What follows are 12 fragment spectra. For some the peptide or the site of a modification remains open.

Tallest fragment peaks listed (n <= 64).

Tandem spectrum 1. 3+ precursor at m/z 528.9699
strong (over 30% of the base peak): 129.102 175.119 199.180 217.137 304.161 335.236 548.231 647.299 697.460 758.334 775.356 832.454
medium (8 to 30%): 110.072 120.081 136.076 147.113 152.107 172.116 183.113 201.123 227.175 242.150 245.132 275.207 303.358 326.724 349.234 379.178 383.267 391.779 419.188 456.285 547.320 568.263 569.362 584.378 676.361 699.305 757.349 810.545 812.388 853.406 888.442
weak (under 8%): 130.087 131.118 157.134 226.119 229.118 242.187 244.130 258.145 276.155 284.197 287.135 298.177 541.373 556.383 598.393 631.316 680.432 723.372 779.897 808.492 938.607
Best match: no confident match
Observed mass: 1583.888 Da

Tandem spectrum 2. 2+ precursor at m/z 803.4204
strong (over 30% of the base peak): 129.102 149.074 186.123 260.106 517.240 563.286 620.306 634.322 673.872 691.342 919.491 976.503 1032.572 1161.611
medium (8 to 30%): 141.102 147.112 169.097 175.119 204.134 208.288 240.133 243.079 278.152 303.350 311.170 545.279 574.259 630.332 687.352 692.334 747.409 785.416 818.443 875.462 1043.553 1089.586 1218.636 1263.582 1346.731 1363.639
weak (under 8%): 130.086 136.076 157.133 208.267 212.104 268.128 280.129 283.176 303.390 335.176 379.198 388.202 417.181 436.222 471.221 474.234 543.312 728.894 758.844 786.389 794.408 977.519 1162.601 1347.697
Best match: MQKE(cam)ITALAPSTMK - 60% / MQK(cam)EITALAPSTMK - 10%
Observed mass: 1604.826 Da
Annotation, taking the likeliest candidate:
| m/z | ion |
|---|---|
| 147.11 | y1+ |
| 278.15 | y2+ |
| 379.20 | y3+ |
| 563.29 | y5+ |
| 634.32 | y6+ |
| 747.41 | y7+ |
| 818.44 | y8+ |
| 919.49 | y9+ |
| 1032.57 | y10+ |
| 1218.64 | y11+ |
| 1346.73 | y12+ |
| 673.87 | y12++ |
| 260.11 | b2+ |
| 388.20 | b3+ |
| 574.26 | b4+ |
| 687.35 | b5+ |
| 1043.55 | b9+ |
| 129.10 | y1-H2O+ |
| 130.09 | y1-NH3+ |
| 545.28 | y5-H2O+ |
| 728.89 | y13-H2O++ |
| 243.08 | b2-NH3+ |
| 794.41 | parent-H2O++ |
| 141.10 | int(AP-CO) |
| 169.10 | int(AP) |
| 417.18 | int(PSTM) |

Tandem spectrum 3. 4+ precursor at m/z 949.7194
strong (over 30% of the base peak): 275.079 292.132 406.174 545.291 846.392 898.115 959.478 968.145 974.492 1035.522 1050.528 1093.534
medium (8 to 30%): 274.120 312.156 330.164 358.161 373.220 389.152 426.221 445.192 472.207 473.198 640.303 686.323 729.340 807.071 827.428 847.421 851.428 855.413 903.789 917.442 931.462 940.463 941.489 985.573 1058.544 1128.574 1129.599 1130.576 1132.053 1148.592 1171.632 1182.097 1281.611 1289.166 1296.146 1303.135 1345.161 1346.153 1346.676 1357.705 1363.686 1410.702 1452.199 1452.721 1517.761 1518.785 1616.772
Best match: TIDDLEEKLAQAKEEN(deam)VGLHQTLDQTLNELNC(cam)I - 55% / TIDDLEEKLAQAKEENVGLHQ(deam)TLDQTLNELNC(cam)I - 15% / TIDDLEEKLAQ(deam)AKEENVGLHQTLDQTLNELNC(cam)I - 15%
Observed mass: 3794.848 Da
Annotation, taking the likeliest candidate:
| m/z | ion |
|---|---|
| 292.13 | y2+ |
| 406.17 | y3+ |
| 847.42 | y22+++ |
| 330.16 | b3+ |
| 445.19 | b4+ |
| 1128.57 | b10+ |
| 1182.10 | b21++ |
| 1289.17 | b23++ |
| 1346.68 | b24++ |
| 898.12 | b24+++ |
| 1410.70 | b25++ |
| 974.49 | b26+++ |
| 1517.76 | b27++ |
| 274.12 | y2-H2O+ |
| 389.15 | y3-NH3+ |
| 312.16 | b3-H2O+ |
| 1452.20 | b26-H2O++ |
| 1452.72 | b26-NH3++ |
| 358.16 | int(DLE) |

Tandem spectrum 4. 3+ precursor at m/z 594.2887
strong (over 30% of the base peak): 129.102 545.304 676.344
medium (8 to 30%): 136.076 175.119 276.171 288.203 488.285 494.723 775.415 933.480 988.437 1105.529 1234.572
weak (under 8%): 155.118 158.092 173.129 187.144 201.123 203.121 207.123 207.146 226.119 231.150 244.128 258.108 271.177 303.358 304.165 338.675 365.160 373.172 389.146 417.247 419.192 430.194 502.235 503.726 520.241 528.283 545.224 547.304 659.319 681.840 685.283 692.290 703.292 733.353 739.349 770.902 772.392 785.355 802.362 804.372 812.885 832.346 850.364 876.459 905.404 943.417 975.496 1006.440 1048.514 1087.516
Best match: (fo)-VFDKESNGTVMGAELR - 50% / VFDK(fo)ESNGTVMGAELR - 25% / VFDKES(fo)NGTVMGAELR - 15%
Observed mass: 1779.844 Da
Annotation, taking the likeliest candidate:
| m/z | ion |
|---|---|
| 175.12 | y1+ |
| 288.20 | y2+ |
| 417.25 | y3+ |
| 488.29 | y4+ |
| 545.30 | y5+ |
| 676.34 | y6+ |
| 338.68 | y6++ |
| 775.42 | y7+ |
| 876.46 | y8+ |
| 933.48 | y9+ |
| 905.40 | b8+ |
| 1006.44 | b9+ |
| 503.73 | b9++ |
| 1105.53 | b10+ |
| 158.09 | y1-NH3+ |
| 271.18 | y2-NH3+ |
| 528.28 | y5-NH3+ |
| 659.32 | y6-NH3+ |
| 988.44 | b9-H2O+ |
| 494.72 | b9-H2O++ |
| 1087.52 | b10-H2O+ |
| 173.13 | int(TV-CO) |
| 201.12 | int(TV) |
| 244.13 | int(DK) |
| 258.11 | int(GAE) |
| 373.17 | int(DKE) |
| 389.15 | int(MGAE) |
| 520.24 | int(FDKE) |

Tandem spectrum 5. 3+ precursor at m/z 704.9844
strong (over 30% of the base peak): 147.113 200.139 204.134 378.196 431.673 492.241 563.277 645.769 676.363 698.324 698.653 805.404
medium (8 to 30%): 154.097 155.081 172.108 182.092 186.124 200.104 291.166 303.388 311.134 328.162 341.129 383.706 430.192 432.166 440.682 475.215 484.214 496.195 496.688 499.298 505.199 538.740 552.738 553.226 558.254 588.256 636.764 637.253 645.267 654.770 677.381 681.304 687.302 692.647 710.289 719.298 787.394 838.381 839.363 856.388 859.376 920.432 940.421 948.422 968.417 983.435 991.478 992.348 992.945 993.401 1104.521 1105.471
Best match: QAQQERDELADEIANSSGK with an aluminium ion in place of three protons (+23.958 Da); the site is not settled - 90%
Observed mass: 2111.931 Da
Annotation:
| m/z | ion |
|---|---|
| 147.11 | y1+ |
| 204.13 | y2+ |
| 291.17 | y3+ |
| 378.20 | y4+ |
| 492.24 | y5+ |
| 563.28 | y6+ |
| 676.36 | y7+ |
| 805.40 | y8+ |
| 920.43 | y9+ |
| 991.48 | y10+ |
| 992.95 | y18++ |
| 200.10 | b2+ |
| 328.16 | b3+ |
| 440.68 | b7++ |
| 505.20 | b8++ |
| 654.77 | b11++ |
| 719.30 | b12++ |
| 186.12 | y2-H2O+ |
| 475.22 | y5-NH3+ |
| 787.39 | y8-H2O+ |
| 948.42 | y17-H2O++ |
| 182.09 | b2-H2O+ |
| 311.13 | b3-NH3+ |
| 431.67 | b7-H2O++ |
| 432.17 | b7-NH3++ |
| 496.20 | b8-H2O++ |
| 496.69 | b8-NH3++ |
| 552.74 | b9-H2O++ |
| 553.23 | b9-NH3++ |
| 588.26 | b10-H2O++ |
| 645.77 | b11-H2O++ |
| 710.29 | b12-H2O++ |
| 859.38 | b15-H2O++ |
| 172.11 | a2+ |

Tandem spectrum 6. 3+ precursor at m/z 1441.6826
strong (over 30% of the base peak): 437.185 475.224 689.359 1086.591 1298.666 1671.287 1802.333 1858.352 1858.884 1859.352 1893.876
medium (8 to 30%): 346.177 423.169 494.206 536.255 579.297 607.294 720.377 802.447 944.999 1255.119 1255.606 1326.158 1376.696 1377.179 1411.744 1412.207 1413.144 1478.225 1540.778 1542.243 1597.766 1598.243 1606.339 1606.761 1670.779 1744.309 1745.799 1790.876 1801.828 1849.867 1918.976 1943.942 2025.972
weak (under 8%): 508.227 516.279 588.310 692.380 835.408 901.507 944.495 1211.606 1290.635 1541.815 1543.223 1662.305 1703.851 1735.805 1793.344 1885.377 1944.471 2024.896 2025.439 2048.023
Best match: LC(cam)YVALDFEQ(deam)EMATAASSSSLEKSYELPDGQVITIGNER - 98%
Monoisotopic mass: 4322.0247 Da
Backbone bonds with an ion: 28 of 38
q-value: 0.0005
Observed mass: 4322.026 Da
Annotation:
| m/z | ion |
|---|---|
| 475.22 | y4+ |
| 588.31 | y5+ |
| 689.36 | y6+ |
| 802.45 | y7+ |
| 901.51 | y8+ |
| 1086.59 | y10+ |
| 1298.67 | y12+ |
| 1411.74 | y13+ |
| 1540.78 | y14+ |
| 1703.85 | y15+ |
| 1790.88 | y16+ |
| 1918.98 | y17+ |
| 2048.02 | y18+ |
| 1211.61 | y22++ |
| 1255.12 | y23++ |
| 1290.64 | y24++ |
| 1326.16 | y25++ |
| 1376.70 | y26++ |
| 1412.21 | y27++ |
| 1542.24 | y29++ |
| 1606.76 | y30++ |
| 1671.29 | y31++ |
| 1802.33 | y33++ |
| 1858.88 | y34++ |
| 1943.94 | y36++ |
| 2025.44 | y37++ |
| 437.19 | b3+ |
| 536.26 | b4+ |
| 607.29 | b5+ |
| 720.38 | b6+ |
| 835.41 | b7+ |
| 1597.77 | y30-H2O++ |
| 1598.24 | y30-NH3++ |
| 1662.31 | y31-H2O++ |
| 1735.81 | y32-H2O++ |
| 1793.34 | y33-H2O++ |
| 1849.87 | y34-H2O++ |
| 1885.38 | y35-H2O++ |
| 1859.35 | b34-H2O++ |
| 579.30 | a5+ |
| 692.38 | a6+ |
| 423.17 | int(C(cam)YV) |
| 494.21 | int(C(cam)YVA) |

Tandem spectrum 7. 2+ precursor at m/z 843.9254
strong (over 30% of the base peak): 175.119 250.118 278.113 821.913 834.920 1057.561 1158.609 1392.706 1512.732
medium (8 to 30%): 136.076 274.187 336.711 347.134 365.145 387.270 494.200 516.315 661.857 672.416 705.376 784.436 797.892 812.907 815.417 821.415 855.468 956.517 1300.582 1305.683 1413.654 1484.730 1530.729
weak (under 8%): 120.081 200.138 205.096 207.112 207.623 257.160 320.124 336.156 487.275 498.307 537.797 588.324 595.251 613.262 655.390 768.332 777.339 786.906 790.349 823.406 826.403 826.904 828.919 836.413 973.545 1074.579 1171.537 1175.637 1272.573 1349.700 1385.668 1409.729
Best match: (cam)-GYSFTTTAEREIVR - 70%
Observed mass: 1685.836 Da
Annotation:
| m/z | ion |
|---|---|
| 175.12 | y1+ |
| 274.19 | y2+ |
| 387.27 | y3+ |
| 516.32 | y4+ |
| 672.42 | y5+ |
| 973.55 | y8+ |
| 487.28 | y8++ |
| 1074.58 | y9+ |
| 537.80 | y9++ |
| 1175.64 | y10+ |
| 588.32 | y10++ |
| 661.86 | y11++ |
| 1409.73 | y12+ |
| 705.38 | y12++ |
| 786.91 | y13++ |
| 278.11 | b2+ |
| 365.15 | b3+ |
| 613.26 | b5+ |
| 1171.54 | b10+ |
| 1300.58 | b11+ |
| 1413.65 | b12+ |
| 1512.73 | b13+ |
| 257.16 | y2-NH3+ |
| 498.31 | y4-H2O+ |
| 655.39 | y5-NH3+ |
| 784.44 | y6-NH3+ |
| 855.47 | y7-NH3+ |
| 956.52 | y8-NH3+ |
| 1057.56 | y9-NH3+ |
| 1158.61 | y10-NH3+ |
| 1305.68 | y11-NH3+ |
| 1392.71 | y12-NH3+ |
| 347.13 | b3-H2O+ |
| 494.20 | b4-H2O+ |
| 595.25 | b5-H2O+ |
| 250.12 | a2+ |
| 1385.67 | a12+ |
| 1484.73 | a13+ |
| 834.92 | parent-H2O++ |
| 336.16 | int(SFT) |
| 120.08 | F immonium |
| 136.08 | Y immonium |

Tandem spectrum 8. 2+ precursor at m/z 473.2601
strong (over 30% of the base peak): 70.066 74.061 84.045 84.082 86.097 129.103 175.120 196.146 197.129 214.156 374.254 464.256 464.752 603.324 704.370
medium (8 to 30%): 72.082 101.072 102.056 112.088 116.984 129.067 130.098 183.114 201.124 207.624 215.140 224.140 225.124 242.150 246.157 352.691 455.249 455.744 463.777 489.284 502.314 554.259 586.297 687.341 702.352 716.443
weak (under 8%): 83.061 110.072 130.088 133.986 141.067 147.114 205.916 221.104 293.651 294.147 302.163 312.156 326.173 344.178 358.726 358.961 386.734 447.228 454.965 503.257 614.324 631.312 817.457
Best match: QLTNDKAR - 99%
Monoisotopic mass: 944.5039 Da
Backbone bonds with an ion: 7 of 7
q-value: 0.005
Observed mass: 944.506 Da
Peptide ends: one end was not made by the enzyme
Annotation:
| m/z | ion |
|---|---|
| 175.12 | y1+ |
| 246.16 | y2+ |
| 374.25 | y3+ |
| 489.28 | y4+ |
| 603.32 | y5+ |
| 302.16 | y5++ |
| 704.37 | y6+ |
| 352.69 | y6++ |
| 817.46 | y7+ |
| 242.15 | b2+ |
| 586.30 | y5-NH3+ |
| 293.65 | y5-NH3++ |
| 687.34 | y6-NH3+ |
| 344.18 | y6-NH3++ |
| 224.14 | b2-H2O+ |
| 225.12 | b2-NH3+ |
| 326.17 | b3-NH3+ |
| 554.26 | b5-H2O+ |
| 101.07 | a1+ |
| 214.16 | a2+ |
| 464.26 | parent-H2O++ |
| 464.75 | parent-NH3++ |
| 197.13 | int(LT-H2O) |
| 215.14 | int(LT) |
| 74.06 | T immonium |
| 84.05 | Q-NH3 immonium |
| 84.08 | K-NH3 immonium |
| 86.10 | L/I immonium |
| 112.09 | R-NH3 immonium |

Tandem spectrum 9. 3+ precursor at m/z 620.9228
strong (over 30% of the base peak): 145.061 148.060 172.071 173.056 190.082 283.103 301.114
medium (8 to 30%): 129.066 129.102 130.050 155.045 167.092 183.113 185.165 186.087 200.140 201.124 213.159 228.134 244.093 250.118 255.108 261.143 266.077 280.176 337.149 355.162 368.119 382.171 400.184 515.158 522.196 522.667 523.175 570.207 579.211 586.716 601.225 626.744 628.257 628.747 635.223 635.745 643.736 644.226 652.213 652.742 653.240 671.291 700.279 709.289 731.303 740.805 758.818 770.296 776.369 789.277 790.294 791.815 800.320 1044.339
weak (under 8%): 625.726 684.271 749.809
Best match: DGQVINETSQHHDDLE, carrying an aluminium ion in place of three protons (+23.958 Da) at an undetermined site - 90%
Observed mass: 1859.747 Da
Annotation:
| m/z | ion |
|---|---|
| 148.06 | y1+ |
| 261.14 | y2+ |
| 515.16 | y4+ |
| 652.21 | y5+ |
| 789.28 | y6+ |
| 731.30 | y12++ |
| 173.06 | b2+ |
| 301.11 | b3+ |
| 400.18 | b4+ |
| 130.05 | y1-H2O+ |
| 155.05 | b2-H2O+ |
| 283.10 | b3-H2O+ |
| 382.17 | b4-H2O+ |
| 791.82 | b14-H2O++ |
| 145.06 | a2+ |
| 185.17 | int(VI-CO) |
| 186.09 | int(GQ) |
| 200.14 | int(QV-CO) |
| 213.16 | int(VI) |
| 228.13 | int(QV) |
| 244.09 | int(NE) |

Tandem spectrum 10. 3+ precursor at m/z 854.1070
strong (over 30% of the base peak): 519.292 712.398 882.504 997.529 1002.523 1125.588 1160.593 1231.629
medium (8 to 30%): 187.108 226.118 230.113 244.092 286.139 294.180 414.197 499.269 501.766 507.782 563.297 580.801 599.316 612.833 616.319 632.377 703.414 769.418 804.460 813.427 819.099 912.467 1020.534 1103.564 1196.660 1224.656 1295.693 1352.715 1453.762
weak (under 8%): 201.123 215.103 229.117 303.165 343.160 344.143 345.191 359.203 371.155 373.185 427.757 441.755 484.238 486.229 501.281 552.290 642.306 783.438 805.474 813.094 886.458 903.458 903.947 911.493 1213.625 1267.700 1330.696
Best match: no peptide assigned
Observed mass: 2559.299 Da

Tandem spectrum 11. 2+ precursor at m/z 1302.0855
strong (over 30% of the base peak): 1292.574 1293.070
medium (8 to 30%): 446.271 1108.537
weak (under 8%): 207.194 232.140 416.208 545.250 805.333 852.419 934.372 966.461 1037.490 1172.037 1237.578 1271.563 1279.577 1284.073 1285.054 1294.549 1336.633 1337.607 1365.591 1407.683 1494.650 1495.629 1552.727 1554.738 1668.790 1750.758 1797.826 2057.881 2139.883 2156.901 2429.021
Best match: QMREMEENFAVEAANYQDTIGR via the M+1 peak - 99%
Monoisotopic mass: 2601.1588 Da
Backbone bonds with an ion: 15 of 21
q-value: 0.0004
Observed mass: 2602.156 Da (M+1 peak)
Annotation:
| m/z | ion |
|---|---|
| 232.14 | y2+ |
| 446.27 | y4+ |
| 852.42 | y7+ |
| 966.46 | y8+ |
| 1037.49 | y9+ |
| 1108.54 | y10+ |
| 1237.58 | y11+ |
| 1336.63 | y12+ |
| 1407.68 | y13+ |
| 1554.74 | y14+ |
| 1668.79 | y15+ |
| 1797.83 | y16+ |
| 1172.04 | y20++ |
| 416.21 | b3+ |
| 545.25 | b4+ |
| 805.33 | b6+ |
| 934.37 | b7+ |
| 1365.59 | b11+ |
| 1750.76 | b15+ |
| 2156.90 | b18+ |
| 2139.88 | b18-NH3+ |
| 1292.57 | parent-H2O++ |
| 1293.07 | parent-NH3++ |

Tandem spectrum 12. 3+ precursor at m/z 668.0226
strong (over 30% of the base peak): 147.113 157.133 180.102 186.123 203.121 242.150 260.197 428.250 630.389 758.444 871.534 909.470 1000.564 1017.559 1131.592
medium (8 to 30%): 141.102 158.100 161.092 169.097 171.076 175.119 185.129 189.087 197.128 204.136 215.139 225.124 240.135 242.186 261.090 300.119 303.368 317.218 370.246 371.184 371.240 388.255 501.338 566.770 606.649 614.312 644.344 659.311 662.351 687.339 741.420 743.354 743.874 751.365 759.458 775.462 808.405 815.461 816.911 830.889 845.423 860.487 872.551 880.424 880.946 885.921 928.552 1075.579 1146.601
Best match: ALKDE(cam)EKMELQEIQLK - 45% / ALK(cam)DEEKMELQEIQLK - 15% / ALKD(cam)EEKMELQEIQLK - 5% / (cam)-ALKDEEKMELQEIQLK - 5%
Observed mass: 2001.046 Da
Annotation, taking the likeliest candidate:
| m/z | ion |
|---|---|
| 147.11 | y1+ |
| 260.20 | y2+ |
| 388.26 | y3+ |
| 501.34 | y4+ |
| 630.39 | y5+ |
| 758.44 | y6+ |
| 871.53 | y7+ |
| 1000.56 | y8+ |
| 1131.59 | y9+ |
| 845.42 | y13++ |
| 909.47 | y14++ |
| 606.65 | y14+++ |
| 644.34 | y15+++ |
| 185.13 | b2+ |
| 428.25 | b4+ |
| 614.31 | b5+ |
| 743.35 | b6+ |
| 751.37 | b12++ |
| 242.19 | y2-H2O+ |
| 370.25 | y3-H2O+ |
| 741.42 | y6-NH3+ |
| 157.13 | a2+ |
| 662.35 | parent-NH3+++ |
| 242.15 | int(LQ) |
| 261.09 | int(ME) |

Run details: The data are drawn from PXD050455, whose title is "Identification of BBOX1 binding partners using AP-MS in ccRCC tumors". The analysed material came from Homo sapiens. Sample conditions: material: cell-derived xenograft tumor; extract: HA-agarose immunoprecipitate, tryptic digest. The proteins underwent trypsin digestion. Fragmentation was carried out by HCD, with Q Exactive HF as the instrument.